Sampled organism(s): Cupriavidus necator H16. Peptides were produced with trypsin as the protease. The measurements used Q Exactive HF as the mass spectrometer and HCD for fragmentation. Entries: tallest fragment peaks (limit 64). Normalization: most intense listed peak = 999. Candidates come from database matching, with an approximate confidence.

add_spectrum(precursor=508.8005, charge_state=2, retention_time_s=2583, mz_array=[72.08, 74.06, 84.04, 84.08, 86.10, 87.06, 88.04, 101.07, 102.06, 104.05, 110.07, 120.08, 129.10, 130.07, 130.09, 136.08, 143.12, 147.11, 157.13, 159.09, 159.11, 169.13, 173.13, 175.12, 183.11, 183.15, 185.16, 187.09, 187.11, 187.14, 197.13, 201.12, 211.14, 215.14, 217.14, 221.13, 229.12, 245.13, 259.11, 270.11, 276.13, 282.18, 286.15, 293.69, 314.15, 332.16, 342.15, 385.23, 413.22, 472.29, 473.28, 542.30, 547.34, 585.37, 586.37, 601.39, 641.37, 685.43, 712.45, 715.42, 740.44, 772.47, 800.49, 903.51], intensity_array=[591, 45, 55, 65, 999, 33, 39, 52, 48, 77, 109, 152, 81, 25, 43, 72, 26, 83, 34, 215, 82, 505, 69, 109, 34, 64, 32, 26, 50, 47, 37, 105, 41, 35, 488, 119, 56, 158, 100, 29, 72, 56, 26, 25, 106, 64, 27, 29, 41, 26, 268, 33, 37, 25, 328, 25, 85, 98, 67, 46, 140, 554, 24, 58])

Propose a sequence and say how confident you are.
{"LMSVIGQLR": "99%"}

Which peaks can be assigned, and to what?
175.12 (y1); 473.28 (y4); 586.37 (y5); 293.69 (y5²⁺); 685.43 (y6); 772.47 (y7); 903.51 (y8); 245.13 (b2); 332.16 (b3); 314.15 (b3-H2O); 413.22 (b4-H2O); 217.14 (a2); 159.11 (SV-CO internal); 187.11 (SV internal); 72.08 (immonium V); 84.04 (immonium Q-NH3); 86.10 (immonium L/I); 101.07 (immonium Q); 104.05 (immonium M)

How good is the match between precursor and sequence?
The computed m/z is 508.7997; the error is therefore +1.6 ppm.

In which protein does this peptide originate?
Uncharacterized protein (E6A55_25575, A0AAE5ZMD8), residues 130 to 138; number of other genes with the same peptide: 1.